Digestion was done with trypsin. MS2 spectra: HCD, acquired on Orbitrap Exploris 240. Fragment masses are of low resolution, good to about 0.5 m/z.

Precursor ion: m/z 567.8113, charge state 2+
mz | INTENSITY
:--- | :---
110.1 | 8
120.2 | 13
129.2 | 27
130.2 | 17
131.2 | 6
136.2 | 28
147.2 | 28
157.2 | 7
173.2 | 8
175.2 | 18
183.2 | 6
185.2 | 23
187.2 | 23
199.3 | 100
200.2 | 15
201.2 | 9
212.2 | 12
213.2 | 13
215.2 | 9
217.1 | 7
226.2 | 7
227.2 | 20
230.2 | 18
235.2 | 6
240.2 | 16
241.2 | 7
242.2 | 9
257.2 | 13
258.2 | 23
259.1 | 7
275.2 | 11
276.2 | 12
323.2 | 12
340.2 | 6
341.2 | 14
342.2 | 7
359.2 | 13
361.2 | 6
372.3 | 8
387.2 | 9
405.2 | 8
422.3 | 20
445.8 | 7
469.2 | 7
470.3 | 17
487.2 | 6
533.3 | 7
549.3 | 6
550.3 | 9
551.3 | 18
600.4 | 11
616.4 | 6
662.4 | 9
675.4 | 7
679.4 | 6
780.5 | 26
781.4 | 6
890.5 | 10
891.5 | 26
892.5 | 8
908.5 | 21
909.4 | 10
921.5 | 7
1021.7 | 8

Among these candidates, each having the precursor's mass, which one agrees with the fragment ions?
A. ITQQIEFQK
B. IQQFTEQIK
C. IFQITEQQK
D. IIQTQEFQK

D. The number of matched b and y ions is 7 for A, 4 for B, 3 for C and 11 for D.

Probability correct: 0.99
Peak assignments: 147.2: y1; 275.2: y2; 422.3: y3; 551.3: y4; 276.2: y4++; 679.4: y5; 340.2: y5++; 780.5: y6; 908.5: y7; 1021.7: y8; 227.2: b2; 257.2: y2-H2O; 258.2: y2-NH3; 405.2: y3-NH3; 533.3: y4-H2O; 662.4: y5-NH3; 890.5: y7-H2O; 891.5: y7-NH3; 445.8: y7-H2O++; 199.3: a2; 120.2: immonium F; 781.4: y6 isotope; 892.5: y7-NH3 isotope; 909.4: y7 isotope